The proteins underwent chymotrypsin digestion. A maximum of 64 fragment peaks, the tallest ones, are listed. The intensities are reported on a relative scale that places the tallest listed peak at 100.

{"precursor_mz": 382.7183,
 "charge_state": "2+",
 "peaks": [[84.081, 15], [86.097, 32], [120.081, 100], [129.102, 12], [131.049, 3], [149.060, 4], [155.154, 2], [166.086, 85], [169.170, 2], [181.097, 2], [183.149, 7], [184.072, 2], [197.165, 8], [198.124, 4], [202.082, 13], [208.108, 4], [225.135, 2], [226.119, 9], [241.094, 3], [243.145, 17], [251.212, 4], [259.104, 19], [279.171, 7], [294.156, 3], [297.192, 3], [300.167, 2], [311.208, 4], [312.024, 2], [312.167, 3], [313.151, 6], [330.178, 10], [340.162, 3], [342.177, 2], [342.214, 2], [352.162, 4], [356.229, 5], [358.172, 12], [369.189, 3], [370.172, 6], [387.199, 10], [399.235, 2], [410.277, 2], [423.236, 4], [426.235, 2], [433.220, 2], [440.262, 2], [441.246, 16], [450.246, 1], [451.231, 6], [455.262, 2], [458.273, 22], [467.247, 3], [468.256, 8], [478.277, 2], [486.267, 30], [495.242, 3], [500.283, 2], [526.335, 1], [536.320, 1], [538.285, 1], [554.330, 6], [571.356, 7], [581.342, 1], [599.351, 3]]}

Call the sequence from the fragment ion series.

The precursor ion at m/z 382.7183 carries charge 2+, so its neutral mass is 763.422 Da.

b series, read from the N-terminus, beginning at a proton (1.007):
b2 243.145: +242.138 = a gap that may be E + L/I, or K + N (this step gives no order)
b3 330.178: +87.033 = S
b4 387.199: +57.021 = G
b5 486.267: +99.068 = V
b6 599.351: +113.084 = L/I
Final b -> MH+ less water: 147.07 = F

Result: (242.138 Da)SGVLF, incomplete where a mass is shown. Read L as L or I.

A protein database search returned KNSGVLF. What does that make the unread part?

Gap 242.138 -> KN (242.138)
Whole peptide: calculated 763.423 Da, measured 763.422.

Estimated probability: 0.99
What each peak is: [(84.081, "imm(K-NH3)"), (86.097, "imm(L/I)"), (120.081, "imm(F)"), (166.086, "y1"), (184.072, "int NS-H2O"), (202.082, "int NS"), (225.135, "b2-H2O"), (226.119, "b2-NH3"), (241.094, "int NSG-H2O"), (243.145, "b2"), (259.104, "int NSG"), (279.171, "y2"), (312.167, "b3-H2O"), (313.151, "b3-NH3"), (330.178, "b3"), (358.172, "int NSGV"), (369.189, "b4-H2O"), (370.172, "b4-NH3"), (387.199, "b4"), (458.273, "a5"), (468.256, "b5-H2O"), (486.267, "b5"), (571.356, "a6"), (581.342, "b6-H2O"), (599.351, "b6")]